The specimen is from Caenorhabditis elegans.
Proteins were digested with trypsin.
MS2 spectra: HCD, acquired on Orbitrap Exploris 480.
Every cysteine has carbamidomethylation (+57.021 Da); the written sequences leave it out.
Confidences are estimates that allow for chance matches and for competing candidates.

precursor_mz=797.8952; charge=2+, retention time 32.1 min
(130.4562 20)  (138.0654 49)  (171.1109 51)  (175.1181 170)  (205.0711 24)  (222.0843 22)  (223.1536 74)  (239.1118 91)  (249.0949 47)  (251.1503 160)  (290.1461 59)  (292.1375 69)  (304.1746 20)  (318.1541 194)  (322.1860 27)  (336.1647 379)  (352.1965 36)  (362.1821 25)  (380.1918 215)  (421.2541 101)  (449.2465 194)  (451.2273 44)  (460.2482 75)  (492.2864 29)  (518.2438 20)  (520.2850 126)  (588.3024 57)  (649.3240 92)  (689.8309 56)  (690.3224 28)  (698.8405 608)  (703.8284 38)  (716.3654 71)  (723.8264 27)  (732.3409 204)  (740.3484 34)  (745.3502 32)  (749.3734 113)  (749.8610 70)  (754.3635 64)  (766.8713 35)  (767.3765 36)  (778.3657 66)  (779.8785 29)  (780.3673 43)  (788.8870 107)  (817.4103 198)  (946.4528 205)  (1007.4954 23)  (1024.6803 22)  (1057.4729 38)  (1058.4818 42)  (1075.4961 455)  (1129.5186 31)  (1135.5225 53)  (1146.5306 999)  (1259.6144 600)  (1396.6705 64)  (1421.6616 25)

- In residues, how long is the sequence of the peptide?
  Peptide length = 14 residues.

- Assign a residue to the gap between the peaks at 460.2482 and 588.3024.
  Difference 128.0542, in line with glutamine (Q) (residue mass 128.0586).

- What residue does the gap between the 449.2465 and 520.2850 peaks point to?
  Gap 71.0385: alanine (A), residue mass 71.0371.

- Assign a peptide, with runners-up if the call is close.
  PTHLAEETQQGLDR
Certainty: 99%

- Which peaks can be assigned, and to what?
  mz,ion
171.1109,a_2
175.1181,y_1
223.1536,internal HL-CO
239.1118,internal TH
251.1503,internal HL
290.1461,y_2
318.1541,b_3-H2O
322.1860,internal HLA
336.1647,b_3
352.1965,internal THL
421.2541,a_4
449.2465,b_4
451.2273,internal HLAE
460.2482,y_4
492.2864,a_5
520.2850,b_5
588.3024,y_5
649.3240,b_6
689.8309,y_12-H2O(2+)
690.3224,y_12-NH3(2+)
698.8405,y_12(2+)
716.3654,y_6
778.3657,b_7
788.8870,parent-H2O(2+)
817.4103,y_7
946.4528,y_8
1057.4729,y_9-H2O
1058.4818,y_9-H2O 13C
1075.4961,y_9
1135.5225,b_10
1146.5306,y_10
1259.6144,y_11
1396.6705,y_12

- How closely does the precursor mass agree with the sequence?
  Referenced to the computed m/z of 797.8946, the error is +0.7 ppm.

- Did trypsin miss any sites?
  Count: 0.

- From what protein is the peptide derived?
  Activator of Hsp90 ATPase AHSA1-like N-terminal domain-containing protein (ahsa-1, Q93168), residues 313 to 326.

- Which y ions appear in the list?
  y1, y2, y4, y5, y6, y7, y8, y9, y10, y11 and y12.